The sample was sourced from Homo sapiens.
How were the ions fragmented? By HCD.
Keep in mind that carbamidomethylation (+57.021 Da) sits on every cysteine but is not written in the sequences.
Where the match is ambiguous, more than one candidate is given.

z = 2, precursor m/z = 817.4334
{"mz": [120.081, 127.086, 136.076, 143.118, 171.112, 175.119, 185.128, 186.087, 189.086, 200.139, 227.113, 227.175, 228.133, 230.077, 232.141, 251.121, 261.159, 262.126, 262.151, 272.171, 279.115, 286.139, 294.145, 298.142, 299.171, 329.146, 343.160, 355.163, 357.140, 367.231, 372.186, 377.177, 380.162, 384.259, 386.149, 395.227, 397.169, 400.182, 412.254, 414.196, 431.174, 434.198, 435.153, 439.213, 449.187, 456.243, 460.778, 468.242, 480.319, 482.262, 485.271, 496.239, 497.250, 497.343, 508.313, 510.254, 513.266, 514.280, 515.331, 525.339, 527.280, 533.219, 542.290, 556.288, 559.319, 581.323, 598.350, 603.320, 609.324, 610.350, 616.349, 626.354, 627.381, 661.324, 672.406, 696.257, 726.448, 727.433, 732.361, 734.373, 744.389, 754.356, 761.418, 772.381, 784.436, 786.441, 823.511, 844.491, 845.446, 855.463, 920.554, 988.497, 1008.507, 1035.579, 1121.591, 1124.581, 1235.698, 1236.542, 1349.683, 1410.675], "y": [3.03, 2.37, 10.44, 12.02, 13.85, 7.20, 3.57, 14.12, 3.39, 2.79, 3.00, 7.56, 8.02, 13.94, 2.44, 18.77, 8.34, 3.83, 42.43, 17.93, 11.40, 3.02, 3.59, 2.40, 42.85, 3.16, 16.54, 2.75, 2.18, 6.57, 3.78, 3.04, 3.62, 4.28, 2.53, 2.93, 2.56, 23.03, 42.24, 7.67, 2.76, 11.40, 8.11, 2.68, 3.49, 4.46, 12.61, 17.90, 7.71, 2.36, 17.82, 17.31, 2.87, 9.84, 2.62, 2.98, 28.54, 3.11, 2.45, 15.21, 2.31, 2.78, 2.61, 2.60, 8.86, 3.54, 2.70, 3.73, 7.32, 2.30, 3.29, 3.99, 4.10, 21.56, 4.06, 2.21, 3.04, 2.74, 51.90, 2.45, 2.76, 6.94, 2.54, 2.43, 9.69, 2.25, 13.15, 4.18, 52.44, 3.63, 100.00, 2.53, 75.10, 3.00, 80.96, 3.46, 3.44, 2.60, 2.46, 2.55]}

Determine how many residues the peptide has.
15 amino acid residues.

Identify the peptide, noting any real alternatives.
1. AVDNILYIANLGDSR (firm, 99%)

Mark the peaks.
| m/z | ion |
|---|---|
| 1121.591 | y10 |
| 1008.507 | y9 |
| 845.446 | y8 |
| 732.361 | y7 |
| 299.171 | IAN internal |
| 262.151 | y2 |
| 412.254 | IANL internal |
| 513.266 | b5 |
| 400.182 | b4 |
| 661.324 | y6 |
| 485.271 | a5 |
| 496.239 | b5-NH3 |
| 343.160 | DNI internal |
| 186.087 | AN internal |
| 230.077 | DN internal |
| 171.112 | b2 |
| 143.118 | a2 |
| 434.198 | y4 |
| 136.076 | imm. Y |
| 228.133 | NI internal |
| 227.175 | IL internal |
| 609.324 | b6-NH3 |
| 175.119 | y1 |
| 456.243 | DNIL internal |
| 626.354 | b6 |
| 372.186 | a4 |
| 185.128 | IA internal |
| 329.146 | VDN internal |
| 377.177 | y3 |
| 286.139 | b3 |
| 200.139 | NI-CO internal |
| 598.350 | a6 |
| 772.381 | b7-NH3 |
Likely interfering peptide: MFTSMDPPPVELIR/2 at m/z 816.91, with b2 279.115, b3 380.162, y6 726.448, y8 920.554, y9 1035.579